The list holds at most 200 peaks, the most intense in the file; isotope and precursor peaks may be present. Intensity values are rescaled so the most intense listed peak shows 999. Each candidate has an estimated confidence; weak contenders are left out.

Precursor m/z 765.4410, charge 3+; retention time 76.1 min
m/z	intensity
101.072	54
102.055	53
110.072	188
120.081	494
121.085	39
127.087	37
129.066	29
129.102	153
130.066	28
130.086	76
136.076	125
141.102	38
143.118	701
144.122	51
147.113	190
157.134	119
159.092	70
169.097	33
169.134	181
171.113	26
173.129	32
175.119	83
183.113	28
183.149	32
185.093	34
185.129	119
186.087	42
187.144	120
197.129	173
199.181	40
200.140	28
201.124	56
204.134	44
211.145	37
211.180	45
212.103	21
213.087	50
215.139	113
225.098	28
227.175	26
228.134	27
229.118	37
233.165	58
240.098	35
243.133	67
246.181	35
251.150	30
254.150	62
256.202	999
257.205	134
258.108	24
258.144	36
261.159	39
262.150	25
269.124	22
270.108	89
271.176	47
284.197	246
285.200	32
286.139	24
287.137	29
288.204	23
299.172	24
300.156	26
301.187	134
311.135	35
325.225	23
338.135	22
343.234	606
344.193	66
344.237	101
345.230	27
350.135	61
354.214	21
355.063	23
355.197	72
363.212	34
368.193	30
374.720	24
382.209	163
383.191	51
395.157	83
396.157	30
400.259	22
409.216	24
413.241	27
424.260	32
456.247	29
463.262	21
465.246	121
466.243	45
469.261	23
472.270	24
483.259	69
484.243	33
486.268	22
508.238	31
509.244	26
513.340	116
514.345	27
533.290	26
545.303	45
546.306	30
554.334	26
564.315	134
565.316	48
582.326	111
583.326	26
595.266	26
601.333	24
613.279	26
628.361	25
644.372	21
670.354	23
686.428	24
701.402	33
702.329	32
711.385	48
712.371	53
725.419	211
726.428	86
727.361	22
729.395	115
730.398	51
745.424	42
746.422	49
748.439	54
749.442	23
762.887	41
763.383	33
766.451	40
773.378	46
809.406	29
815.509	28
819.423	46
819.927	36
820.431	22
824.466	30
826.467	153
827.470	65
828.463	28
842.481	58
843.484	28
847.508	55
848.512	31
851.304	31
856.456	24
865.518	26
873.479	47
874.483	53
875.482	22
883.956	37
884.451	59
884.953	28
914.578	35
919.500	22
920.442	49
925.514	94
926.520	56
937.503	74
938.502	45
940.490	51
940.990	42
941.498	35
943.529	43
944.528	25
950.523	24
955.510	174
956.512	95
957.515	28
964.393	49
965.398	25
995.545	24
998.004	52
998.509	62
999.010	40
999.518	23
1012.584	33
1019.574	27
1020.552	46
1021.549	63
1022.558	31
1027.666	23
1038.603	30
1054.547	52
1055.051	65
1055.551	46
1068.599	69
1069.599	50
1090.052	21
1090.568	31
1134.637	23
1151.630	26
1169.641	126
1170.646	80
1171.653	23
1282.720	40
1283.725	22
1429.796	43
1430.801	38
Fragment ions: 147.11 y1 +K; 246.18 y2 +V; 343.23 y3 +P; 513.34 y5 +GI; 628.36 y6 +D; 725.42 y7 +P; 363.21 y7(2+); 826.47 y8 +T; 955.51 y9 +E; 1068.60 y10 +I; 1169.64 y11 +T; 1282.72 y12 +I; 1429.80 y13 +F; 171.11 b1 +(+57.02)-L; 284.20 b2 +L; 865.52 b8; 1012.58 b9 +F; 129.10 y1-H2O; 130.09 y1-NH3; 325.23 y3-H2O; 937.50 y9-H2O; 1151.63 y11-H2O; 748.44 b7-H2O; 847.51 b8-H2O; 143.12 a1; 256.20 a2; 169.13 int(PV-CO); 173.13 int(TV-CO); 183.11 int(TV-H2O); 183.15 int(LP-CO); 185.09 int(PD-CO); 186.09 int(GQ); 187.14 int(IT-CO); 197.13 int(PV); 201.12 int(TV); 211.15 int(LP); 213.09 int(PD); 215.14 int(IT); 233.17 int(FI-CO); 243.13 int(IE); 254.15 int(PVG); 261.16 int(FI); 269.12 int(GQT-H2O); 270.11 int(PDG); 286.14 int(DGI); 287.14 int(GQT); 382.21 int(PVGQ); 383.19 int(PDGI); 483.26 int(PVGQT); 582.33 int(PVGQTV); 101.07 imm Q; 102.06 imm E; 120.08 imm F; 121.09 imm F+i; 144.12 a1+i; 257.21 a2+i; 285.20 b2+i; 344.24 y3+i; 514.35 y5+i; 583.33 int(PVGQTV)+i; 726.43 y7+i; 749.44 b7-H2O+i; 827.47 y8+i; 848.51 b8-H2O+i; 938.50 y9-H2O+i; 956.51 y9+i; 957.52 y9+2i; 1069.60 y10+i; 1170.65 y11+i; 1171.65 y11+2i; 1283.73 y12+i; 1430.80 y13+i
Proposed peptides:
* (+57.02)-LLPVGQTVFITIETPDGIPVK, medium, 70%

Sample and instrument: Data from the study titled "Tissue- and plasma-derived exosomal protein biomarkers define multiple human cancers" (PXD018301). Species listed for the study: Homo sapiens and Mus musculus. Sample conditions: strain: 4T1 (breast cancer cell line); material: exosomes from cell culture supernatant; extract: sequential ultracentrifugation, tryptic digest. Enzyme used for proteolysis: trypsin. Fragmentation was done with HCD.